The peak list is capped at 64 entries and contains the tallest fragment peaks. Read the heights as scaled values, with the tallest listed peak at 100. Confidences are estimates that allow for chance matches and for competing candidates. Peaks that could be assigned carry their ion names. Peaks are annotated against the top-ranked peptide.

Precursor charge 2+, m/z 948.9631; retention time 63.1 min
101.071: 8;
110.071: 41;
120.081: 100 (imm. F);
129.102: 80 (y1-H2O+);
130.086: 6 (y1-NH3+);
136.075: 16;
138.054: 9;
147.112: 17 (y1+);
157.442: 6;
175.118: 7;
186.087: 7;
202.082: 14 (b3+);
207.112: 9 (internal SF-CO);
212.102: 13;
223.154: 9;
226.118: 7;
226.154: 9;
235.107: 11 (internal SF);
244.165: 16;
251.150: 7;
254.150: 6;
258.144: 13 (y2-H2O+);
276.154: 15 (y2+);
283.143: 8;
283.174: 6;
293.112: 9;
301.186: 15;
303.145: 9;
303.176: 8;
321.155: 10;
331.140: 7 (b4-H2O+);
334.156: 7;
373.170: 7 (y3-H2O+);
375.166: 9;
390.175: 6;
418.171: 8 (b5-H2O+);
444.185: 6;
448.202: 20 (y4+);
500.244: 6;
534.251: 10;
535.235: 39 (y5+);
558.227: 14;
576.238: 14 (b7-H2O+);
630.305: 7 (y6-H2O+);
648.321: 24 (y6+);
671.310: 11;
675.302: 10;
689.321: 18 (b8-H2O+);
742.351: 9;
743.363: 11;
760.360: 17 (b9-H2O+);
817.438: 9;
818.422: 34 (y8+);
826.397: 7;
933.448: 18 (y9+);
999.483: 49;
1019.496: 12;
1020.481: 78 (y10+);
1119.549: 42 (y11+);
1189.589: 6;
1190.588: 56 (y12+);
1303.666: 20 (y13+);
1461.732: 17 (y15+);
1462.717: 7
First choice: GGSFSGTLAVSDGLLSGN(+0.98)EK, probability 0.98
Mods: deamidation on N18 | Theoretical neutral mass: 1895.9113 Da | Precursor error: +0.2 ppm | Bonds covered: 13 of 19 | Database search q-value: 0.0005 | Species: Mus musculus | Observed mass: 1895.912 Da

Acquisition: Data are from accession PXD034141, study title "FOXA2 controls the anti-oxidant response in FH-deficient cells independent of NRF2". The sample material stems from Mus musculus. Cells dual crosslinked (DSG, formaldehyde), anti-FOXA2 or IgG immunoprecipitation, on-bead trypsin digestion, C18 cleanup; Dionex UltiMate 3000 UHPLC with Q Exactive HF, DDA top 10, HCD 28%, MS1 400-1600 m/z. Sample conditions: strain: Fh1fl/fl cell line; material: cells; genotype: wild type (Fh1 floxed); time: 48 hours culture; extract: RIME immunoprecipitation, on-bead tryptic digest. Proteins were digested with trypsin. Spectra from Q Exactive HF, fragmentation method HCD.